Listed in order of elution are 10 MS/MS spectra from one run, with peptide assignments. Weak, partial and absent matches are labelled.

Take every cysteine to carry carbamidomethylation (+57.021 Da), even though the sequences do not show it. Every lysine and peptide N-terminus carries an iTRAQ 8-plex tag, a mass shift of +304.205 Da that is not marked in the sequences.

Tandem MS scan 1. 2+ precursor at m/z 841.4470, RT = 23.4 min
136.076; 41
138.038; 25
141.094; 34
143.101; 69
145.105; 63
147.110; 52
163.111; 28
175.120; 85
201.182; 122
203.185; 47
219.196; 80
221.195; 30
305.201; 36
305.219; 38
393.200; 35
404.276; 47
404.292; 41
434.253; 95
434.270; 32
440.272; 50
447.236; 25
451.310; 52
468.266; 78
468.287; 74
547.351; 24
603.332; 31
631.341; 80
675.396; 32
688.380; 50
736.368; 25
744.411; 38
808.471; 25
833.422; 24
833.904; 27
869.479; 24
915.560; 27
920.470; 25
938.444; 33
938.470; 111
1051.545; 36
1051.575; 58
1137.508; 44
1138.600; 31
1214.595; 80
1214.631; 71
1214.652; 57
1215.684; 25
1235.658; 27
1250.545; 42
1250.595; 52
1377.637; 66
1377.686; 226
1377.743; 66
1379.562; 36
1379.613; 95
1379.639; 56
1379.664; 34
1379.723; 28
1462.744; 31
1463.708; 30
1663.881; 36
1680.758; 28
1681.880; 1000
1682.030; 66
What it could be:
1. YYISYGALSANR - 0.99
Assigned peaks:
precursor: 1681.880
y9: 938.470
y1: 175.120
b2: 631.341
y11: 1214.631
a1: 440.272
y7: 688.380
Imm-Y: 136.076
b3: 744.411
b6: 1051.545
b8: 1235.658
y9-H2O: 920.470
y4: 447.236
y8-H2O: 833.422

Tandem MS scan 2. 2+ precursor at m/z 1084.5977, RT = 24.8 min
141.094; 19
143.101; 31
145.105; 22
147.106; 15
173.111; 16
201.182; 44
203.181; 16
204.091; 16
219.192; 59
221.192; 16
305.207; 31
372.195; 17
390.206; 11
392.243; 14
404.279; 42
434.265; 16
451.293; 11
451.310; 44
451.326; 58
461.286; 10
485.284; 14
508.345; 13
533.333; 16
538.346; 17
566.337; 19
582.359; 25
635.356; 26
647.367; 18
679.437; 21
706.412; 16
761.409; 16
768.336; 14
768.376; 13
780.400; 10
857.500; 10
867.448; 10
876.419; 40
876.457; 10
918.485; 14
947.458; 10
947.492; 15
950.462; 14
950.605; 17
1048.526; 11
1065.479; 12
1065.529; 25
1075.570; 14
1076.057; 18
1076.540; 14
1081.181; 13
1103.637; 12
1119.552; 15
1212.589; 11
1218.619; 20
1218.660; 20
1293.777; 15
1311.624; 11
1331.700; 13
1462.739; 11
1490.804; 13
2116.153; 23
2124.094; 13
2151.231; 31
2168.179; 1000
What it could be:
1. VENNDATAVSAIIDK - 0.90
Assigned peaks:
y1: 451.326
b1: 404.279
y3: 679.437
b9: 1218.619
y2: 566.337
b3: 647.367
b4: 761.409
b2: 533.333
b8: 1119.552
b7: 1048.526
b6: 947.458

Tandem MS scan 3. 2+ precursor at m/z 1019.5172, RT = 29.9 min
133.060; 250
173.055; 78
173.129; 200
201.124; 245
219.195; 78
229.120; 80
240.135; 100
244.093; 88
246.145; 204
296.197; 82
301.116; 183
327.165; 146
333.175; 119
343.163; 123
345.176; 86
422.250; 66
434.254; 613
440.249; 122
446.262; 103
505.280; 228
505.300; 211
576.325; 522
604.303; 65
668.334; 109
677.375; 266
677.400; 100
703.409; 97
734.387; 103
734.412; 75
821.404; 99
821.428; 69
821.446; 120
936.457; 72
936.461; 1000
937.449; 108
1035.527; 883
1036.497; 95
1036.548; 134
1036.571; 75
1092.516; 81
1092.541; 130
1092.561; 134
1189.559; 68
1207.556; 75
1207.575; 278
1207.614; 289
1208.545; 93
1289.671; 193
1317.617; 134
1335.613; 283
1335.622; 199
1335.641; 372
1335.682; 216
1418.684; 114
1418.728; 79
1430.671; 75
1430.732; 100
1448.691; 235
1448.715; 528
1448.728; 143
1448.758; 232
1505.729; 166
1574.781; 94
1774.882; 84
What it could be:
1. EAATGSDVGDQLGSLSLN - 0.99
Assigned peaks:
b8: 1035.527
b1: 434.254
b12: 1448.715
b3: 576.325
b11: 1335.641
b10: 1207.575
b4: 677.375
y1: 133.060
internal-SL: 201.124
b2: 505.300
y2: 246.145
internal-SL-CO: 173.129
internal-GDQ: 301.116
b13: 1505.729
b11-H2O: 1317.617
b9: 1092.541
y3: 333.175
b5: 734.387
y4: 446.262
b12-H2O: 1430.732
y7: 703.409
b14-H2O: 1574.781
internal-DQ: 244.093
internal-GSLS: 345.176
b16-H2O: 1774.882
y2-NH3: 229.120
internal-GD: 173.055
b7: 936.457
b6: 821.428
b10-H2O: 1189.559

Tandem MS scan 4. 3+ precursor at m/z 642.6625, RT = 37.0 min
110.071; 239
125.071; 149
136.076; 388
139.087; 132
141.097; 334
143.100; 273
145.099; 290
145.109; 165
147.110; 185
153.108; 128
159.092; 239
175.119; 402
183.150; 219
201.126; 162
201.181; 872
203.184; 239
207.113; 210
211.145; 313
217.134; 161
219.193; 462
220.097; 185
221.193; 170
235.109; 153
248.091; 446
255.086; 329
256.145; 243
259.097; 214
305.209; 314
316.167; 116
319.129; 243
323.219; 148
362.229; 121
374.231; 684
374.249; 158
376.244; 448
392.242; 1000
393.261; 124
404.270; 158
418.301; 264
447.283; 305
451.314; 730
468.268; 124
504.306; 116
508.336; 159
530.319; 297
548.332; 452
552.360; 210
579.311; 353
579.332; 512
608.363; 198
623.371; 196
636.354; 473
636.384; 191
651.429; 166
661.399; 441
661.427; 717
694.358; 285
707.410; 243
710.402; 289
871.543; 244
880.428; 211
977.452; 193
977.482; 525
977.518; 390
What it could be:
1. SPFANQPWDSGFIR - 0.99
Assigned peaks:
b1: 392.242
y8: 977.482
y5: 579.332
b3: 636.354
y1: 175.119
y6: 694.358
b4: 707.410
Imm-W: 159.092
y7: 880.428
a3: 608.363
internal-PFA: 316.167

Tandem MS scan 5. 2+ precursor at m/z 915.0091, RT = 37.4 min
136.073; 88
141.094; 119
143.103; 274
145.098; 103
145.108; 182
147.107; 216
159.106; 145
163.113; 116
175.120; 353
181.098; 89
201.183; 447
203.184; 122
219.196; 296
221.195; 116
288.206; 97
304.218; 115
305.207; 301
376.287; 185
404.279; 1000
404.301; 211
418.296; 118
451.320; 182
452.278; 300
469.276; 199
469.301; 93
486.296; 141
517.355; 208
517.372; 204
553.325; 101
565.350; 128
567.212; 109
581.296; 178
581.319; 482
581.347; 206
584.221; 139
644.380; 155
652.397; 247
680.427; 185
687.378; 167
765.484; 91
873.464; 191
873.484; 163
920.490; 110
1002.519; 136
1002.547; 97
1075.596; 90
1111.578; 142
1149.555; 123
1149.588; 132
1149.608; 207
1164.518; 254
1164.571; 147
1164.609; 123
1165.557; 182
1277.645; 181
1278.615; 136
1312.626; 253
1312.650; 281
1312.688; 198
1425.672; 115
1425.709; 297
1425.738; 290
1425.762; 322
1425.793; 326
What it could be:
1. VLYFESVSNPTLR - 0.99
Assigned peaks:
b1: 404.279
y1: 175.120
y12: 1425.738
y11: 1312.650
b2: 517.372
y4-NH3: 469.276
a1: 376.287
b3: 680.427
y6: 687.378
y8: 873.484
y4: 486.296
y9: 1002.519
y10: 1149.588
y2: 288.206
Imm-Y: 136.073

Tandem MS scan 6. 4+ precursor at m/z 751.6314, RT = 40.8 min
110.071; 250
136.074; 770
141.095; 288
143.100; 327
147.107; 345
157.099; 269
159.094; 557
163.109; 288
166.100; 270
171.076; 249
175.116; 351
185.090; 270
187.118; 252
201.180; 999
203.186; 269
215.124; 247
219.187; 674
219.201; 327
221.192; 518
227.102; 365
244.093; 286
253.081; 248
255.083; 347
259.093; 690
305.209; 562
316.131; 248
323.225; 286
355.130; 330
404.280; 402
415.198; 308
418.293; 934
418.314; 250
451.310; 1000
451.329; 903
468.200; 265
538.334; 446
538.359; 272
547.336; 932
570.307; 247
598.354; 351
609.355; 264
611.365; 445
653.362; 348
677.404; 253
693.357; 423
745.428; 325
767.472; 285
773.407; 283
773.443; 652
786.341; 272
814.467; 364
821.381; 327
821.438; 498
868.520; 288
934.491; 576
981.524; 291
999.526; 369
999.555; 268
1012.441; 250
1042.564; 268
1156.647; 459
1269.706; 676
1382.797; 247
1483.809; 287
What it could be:
1. IEPEPEPSMVQQDIVDMYM[+15.9949]K - 0.65
2. IEPEPEPSMVQQDIVDM[+15.9949]YMK - 0.20
3. IEPEPEPSM[+15.9949]VQQDIVDMYMK - 0.05
The site of the modification is ambiguous.
Assigned peaks (first sequence):
y1: 451.310
b1: 418.293
b2: 547.336
Imm-Y: 136.074
b4: 773.443
cleaved tag: 305.209
b6: 999.526
y2: 598.354
internal-PSMV: 415.198
b6-H2O: 981.524
internal-PSM: 316.131

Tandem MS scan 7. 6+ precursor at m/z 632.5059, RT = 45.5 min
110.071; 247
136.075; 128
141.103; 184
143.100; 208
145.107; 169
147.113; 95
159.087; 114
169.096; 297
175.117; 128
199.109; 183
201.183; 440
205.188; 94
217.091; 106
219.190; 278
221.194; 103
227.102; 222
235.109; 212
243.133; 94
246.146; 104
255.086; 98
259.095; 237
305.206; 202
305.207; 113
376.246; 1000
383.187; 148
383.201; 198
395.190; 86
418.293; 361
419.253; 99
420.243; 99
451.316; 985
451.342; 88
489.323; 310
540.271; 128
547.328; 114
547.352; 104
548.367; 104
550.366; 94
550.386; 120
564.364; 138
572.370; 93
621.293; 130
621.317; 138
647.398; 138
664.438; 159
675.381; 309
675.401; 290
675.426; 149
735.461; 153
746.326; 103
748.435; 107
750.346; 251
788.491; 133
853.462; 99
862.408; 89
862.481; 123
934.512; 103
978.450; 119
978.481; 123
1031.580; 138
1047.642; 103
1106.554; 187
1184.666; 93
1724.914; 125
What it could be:
1. AITTGWLHPSINQFNPEPAVDFDTVANVK - 0.90
Assigned peaks:
b1: 376.246
y1: 451.316
b2: 489.323
Imm-H: 110.071
y3: 664.438
y4: 735.461
y3-NH3: 647.398
internal-PSINQ: 540.271
b13^2: 862.481
y2: 550.386
b5: 748.435
b6: 934.512
b13-H2O^2: 853.462
b8: 1184.666
b3-H2O: 572.370
internal-PEPA: 395.190

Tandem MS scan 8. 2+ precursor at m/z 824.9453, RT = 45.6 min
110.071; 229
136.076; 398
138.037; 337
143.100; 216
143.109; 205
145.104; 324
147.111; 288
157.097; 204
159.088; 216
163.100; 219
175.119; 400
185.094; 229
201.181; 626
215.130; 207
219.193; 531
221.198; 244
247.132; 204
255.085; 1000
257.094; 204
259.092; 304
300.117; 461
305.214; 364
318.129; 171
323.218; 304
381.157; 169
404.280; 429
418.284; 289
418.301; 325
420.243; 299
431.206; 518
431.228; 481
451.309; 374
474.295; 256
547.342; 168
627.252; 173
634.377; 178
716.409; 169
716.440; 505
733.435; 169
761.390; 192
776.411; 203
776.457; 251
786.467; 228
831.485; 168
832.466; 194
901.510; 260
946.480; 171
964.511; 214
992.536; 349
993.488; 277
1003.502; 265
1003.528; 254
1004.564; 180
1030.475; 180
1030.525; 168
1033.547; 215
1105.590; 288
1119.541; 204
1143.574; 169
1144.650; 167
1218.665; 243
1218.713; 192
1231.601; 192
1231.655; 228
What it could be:
1. IEETTNLIPSDI - 0.90
Assigned peaks:
y4: 431.206
cleaved tag: 305.214
b6: 992.536
b1: 418.301
b7: 1105.590
b8: 1218.665
y2: 247.132
y11: 1231.601
b2: 547.342

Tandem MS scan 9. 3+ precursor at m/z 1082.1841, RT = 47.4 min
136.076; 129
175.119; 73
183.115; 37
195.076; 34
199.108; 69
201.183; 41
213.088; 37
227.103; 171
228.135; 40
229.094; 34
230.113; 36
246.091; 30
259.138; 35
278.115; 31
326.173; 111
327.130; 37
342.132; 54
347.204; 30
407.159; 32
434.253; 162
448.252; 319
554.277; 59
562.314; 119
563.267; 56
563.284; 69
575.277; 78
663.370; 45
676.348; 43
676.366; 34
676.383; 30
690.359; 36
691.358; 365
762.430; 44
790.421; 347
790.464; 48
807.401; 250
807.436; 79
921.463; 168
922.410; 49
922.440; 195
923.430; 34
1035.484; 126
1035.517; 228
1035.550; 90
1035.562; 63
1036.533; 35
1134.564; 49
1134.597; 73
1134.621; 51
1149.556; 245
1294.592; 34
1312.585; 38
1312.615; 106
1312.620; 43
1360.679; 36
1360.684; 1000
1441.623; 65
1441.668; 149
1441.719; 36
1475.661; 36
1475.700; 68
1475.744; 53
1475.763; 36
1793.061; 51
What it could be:
1. EQEVMNNYEVQTDPEVLDMLDTATR - 0.99
Assigned peaks:
b3: 691.358
b4: 790.421
y4: 448.252
y7: 807.401
b7: 1149.556
b6: 1035.517
y8: 922.440
internal-PE: 227.103
b5: 921.463
b1: 434.253
b9: 1441.668
Imm-Y: 136.076
b2: 562.314
internal-PEV: 326.173
b8: 1312.615
y10: 1134.597
y1: 175.119
y5: 563.284
internal-PE-CO: 199.108
y13: 1475.700
internal-DPE: 342.132
a3: 663.370
a4: 762.430
internal-VQ: 228.135
internal-DP: 213.088
y12: 1360.679
internal-QT: 230.113
y2-NH3: 259.138
internal-NN: 229.094
y6: 676.366
b8-H2O: 1294.592
internal-NYE: 407.159
internal-NY: 278.115
y3: 347.204
internal-MN: 246.091

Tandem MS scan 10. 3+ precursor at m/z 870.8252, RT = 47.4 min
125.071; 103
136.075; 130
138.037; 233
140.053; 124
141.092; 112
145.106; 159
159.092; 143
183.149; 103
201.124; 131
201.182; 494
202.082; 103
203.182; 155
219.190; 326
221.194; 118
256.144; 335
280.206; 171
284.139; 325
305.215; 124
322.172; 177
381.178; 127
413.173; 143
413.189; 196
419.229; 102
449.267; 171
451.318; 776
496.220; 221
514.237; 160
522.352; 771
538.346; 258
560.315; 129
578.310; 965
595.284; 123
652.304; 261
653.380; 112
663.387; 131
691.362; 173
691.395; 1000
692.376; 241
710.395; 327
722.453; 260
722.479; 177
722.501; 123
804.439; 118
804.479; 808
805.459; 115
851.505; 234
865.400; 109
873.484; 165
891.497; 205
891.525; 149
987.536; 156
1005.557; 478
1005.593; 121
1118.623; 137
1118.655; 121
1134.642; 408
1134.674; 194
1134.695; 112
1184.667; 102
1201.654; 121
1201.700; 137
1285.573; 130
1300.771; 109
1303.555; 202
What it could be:
1. GSEILSNLTVGTPWETVAK - 0.99
Assigned peaks:
b4: 691.395
b3: 578.310
b5: 804.479
y1: 451.318
y2: 522.352
b7: 1005.557
y7: 1134.642
internal-PW-CO: 256.144
internal-PW: 284.139
y5: 851.505
b6: 891.497
y4: 722.479
b2: 449.267
b6-H2O: 873.484
b7-H2O: 987.536
Imm-W: 159.092
b8: 1118.623
internal-LS: 201.124
cleaved tag: 305.215
b9-H2O: 1201.654
internal-SN: 202.082

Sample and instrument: This one is from Arachis hypogaea. Experimental condition: run type: fraction series; material: shell; extract: high-pH reversed-phase peptide fraction; itraq channels: mixed treatment conditions. The protease used was trypsin. Spectra from TripleTOF 5600.